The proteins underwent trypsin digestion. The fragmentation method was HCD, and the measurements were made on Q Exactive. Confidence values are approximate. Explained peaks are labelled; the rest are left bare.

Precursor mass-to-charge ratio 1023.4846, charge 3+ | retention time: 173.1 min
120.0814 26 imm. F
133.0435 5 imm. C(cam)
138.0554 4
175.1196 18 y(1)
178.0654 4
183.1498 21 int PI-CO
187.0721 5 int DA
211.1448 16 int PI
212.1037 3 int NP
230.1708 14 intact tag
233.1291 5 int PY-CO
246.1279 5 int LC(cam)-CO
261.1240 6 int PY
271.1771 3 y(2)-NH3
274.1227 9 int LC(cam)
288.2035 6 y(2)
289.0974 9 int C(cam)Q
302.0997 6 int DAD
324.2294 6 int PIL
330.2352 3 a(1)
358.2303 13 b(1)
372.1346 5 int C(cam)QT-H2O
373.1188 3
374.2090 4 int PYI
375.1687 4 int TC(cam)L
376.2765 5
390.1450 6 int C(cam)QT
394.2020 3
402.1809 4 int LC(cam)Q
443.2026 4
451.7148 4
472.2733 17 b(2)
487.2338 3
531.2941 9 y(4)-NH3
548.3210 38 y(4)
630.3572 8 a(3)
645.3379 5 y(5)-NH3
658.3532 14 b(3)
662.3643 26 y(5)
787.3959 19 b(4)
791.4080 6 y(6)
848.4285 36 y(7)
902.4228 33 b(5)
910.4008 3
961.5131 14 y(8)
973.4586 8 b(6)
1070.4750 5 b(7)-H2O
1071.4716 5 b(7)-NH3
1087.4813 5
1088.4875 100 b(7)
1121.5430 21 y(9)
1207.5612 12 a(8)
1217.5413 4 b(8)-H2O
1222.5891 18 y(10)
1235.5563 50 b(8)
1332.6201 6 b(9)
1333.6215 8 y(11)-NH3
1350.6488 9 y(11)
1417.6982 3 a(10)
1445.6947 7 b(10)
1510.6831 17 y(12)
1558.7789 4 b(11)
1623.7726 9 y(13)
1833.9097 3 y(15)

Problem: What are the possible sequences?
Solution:
1) (tmt)-QNWEDADFPILC(cam)QTC(cam)LGENPYIR (very strong, 99%)